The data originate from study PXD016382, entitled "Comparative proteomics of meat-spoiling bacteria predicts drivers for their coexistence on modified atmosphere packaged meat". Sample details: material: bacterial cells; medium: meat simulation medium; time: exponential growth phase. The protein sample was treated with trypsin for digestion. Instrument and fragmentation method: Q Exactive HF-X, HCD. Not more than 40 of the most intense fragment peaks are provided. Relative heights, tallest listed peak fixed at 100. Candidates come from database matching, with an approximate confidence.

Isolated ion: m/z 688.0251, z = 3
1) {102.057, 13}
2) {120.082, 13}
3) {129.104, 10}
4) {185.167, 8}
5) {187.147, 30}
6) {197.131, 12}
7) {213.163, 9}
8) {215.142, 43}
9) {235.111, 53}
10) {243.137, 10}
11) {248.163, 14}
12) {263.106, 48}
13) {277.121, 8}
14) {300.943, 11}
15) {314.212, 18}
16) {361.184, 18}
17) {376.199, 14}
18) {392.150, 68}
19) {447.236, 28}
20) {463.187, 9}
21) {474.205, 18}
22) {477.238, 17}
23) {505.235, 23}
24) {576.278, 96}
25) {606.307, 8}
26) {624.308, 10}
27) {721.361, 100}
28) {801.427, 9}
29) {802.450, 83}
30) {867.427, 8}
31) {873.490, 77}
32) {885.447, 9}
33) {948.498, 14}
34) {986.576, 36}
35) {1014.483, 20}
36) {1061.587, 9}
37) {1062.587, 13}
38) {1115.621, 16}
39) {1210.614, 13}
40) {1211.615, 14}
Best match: MMLHATSIELTIPFGGDTK, 90%
Modified residues: none
Precursor mass error: +12.6 ppm
Bond coverage: 6 of 18
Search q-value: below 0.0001
Organism: Leuconostoc gelidum
Measured neutral mass: 2061.053 Da
Fragment annotation: 248.163 [y2 +TK] | 477.238 [y5 +GGD] | 624.308 [y6 +F] | 721.361 [y7 +P] | 361.184 [y7(2+)] | 885.447 [b8] | 1014.483 [b9 +E] | 129.104 [y1-H2O] | 606.307 [y6-H2O] | 867.427 [b8-H2O] | 1210.614 [b11-H2O] | 474.205 [internal PFGGD] | 102.057 [immonium E] | 120.082 [immonium F] | 1211.615 [b11-H2O+i]